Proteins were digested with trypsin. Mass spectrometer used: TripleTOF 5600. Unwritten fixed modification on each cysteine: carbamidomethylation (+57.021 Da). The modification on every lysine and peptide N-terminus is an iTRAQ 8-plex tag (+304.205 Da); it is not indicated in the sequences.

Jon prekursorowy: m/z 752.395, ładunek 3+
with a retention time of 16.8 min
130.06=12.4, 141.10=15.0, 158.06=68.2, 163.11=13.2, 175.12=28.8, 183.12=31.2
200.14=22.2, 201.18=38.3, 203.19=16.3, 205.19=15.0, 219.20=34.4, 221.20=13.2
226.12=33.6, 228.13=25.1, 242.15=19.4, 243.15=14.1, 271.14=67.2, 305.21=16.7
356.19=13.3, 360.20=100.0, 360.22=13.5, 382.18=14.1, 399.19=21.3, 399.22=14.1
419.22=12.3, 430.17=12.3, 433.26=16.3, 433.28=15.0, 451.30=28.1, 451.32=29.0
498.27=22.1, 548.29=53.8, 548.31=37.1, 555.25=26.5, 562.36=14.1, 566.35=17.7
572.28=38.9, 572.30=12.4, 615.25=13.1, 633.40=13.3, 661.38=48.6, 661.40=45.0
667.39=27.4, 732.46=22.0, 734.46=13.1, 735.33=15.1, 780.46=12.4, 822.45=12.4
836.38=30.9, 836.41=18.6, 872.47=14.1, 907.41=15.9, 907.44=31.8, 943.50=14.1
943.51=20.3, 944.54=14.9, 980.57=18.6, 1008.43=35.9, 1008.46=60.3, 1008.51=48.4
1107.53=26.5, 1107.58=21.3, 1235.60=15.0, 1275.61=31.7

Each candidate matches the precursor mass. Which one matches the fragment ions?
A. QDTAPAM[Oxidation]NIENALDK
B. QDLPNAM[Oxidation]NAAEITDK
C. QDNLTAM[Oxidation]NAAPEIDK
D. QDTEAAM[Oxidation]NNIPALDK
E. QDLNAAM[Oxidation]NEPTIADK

Answer: B

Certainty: 99%
Assignments:
305.21  whole tag
433.28  b1
451.32  y1
548.29  b2
566.35  y2
661.38  b3
667.39  y3
780.46  y4
872.47  b5
943.51  b6
980.57  y6
1275.61  b9